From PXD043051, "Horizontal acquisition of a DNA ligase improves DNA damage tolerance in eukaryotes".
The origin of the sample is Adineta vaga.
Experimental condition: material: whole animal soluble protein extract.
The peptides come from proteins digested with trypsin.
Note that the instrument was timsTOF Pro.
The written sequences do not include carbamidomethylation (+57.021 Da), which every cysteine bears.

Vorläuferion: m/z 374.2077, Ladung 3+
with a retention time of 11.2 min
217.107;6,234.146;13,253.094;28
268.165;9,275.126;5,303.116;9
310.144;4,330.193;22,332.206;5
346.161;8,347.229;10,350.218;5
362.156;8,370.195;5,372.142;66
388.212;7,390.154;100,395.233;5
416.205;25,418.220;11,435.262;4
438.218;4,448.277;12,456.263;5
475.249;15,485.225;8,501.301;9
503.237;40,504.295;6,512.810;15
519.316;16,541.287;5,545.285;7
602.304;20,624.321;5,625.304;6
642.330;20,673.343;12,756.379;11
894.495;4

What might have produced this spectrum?
1. DHHLVATISK (confidence 0.99)

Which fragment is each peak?
390.15 (b3); 372.14 (b3-H2O); 503.24 (b4); 253.09 (b2); 602.30 (b5); 519.32 (y5); 234.15 (y2); 448.28 (y4); 673.34 (b6); 756.38 (b7-H2O); 347.23 (y3); 501.30 (y5-H2O); 362.16 (a3); 485.23 (b4-H2O); 388.21 (internal HHL); 275.13 (internal HH); 350.22 (internal HLV)

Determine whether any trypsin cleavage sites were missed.
None were missed.

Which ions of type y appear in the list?
y2, y3, y4 and y5.